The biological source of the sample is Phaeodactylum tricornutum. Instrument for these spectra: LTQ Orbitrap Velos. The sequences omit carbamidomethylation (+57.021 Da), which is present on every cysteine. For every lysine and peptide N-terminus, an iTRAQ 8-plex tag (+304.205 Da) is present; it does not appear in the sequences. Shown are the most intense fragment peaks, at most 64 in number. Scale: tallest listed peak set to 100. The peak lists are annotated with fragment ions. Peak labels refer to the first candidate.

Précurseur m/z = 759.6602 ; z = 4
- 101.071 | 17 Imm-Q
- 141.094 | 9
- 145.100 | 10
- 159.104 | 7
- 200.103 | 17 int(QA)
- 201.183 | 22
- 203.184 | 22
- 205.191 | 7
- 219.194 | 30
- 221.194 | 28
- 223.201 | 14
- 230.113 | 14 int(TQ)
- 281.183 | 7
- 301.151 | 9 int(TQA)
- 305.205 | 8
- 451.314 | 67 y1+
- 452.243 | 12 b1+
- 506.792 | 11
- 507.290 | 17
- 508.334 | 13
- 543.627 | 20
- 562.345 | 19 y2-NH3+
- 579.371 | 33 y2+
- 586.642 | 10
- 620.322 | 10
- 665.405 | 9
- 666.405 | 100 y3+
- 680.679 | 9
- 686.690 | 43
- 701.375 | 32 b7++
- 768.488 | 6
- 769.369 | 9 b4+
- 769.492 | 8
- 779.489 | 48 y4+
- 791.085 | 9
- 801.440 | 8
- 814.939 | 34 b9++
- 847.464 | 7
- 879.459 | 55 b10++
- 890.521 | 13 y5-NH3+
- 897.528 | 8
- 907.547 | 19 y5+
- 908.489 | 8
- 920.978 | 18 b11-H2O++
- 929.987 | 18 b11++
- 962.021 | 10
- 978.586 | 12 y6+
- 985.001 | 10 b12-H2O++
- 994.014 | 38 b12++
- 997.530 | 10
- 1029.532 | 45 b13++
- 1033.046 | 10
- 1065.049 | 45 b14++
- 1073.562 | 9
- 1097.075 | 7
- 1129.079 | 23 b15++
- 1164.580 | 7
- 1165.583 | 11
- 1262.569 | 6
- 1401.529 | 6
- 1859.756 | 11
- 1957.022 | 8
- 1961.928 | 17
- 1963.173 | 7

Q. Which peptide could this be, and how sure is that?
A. M[Oxidation]TSEAEKNLETQAAQLSQK, probability 0.99

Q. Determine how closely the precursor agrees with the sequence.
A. We calculate m/z 759.6666, so the error is -8.4 ppm.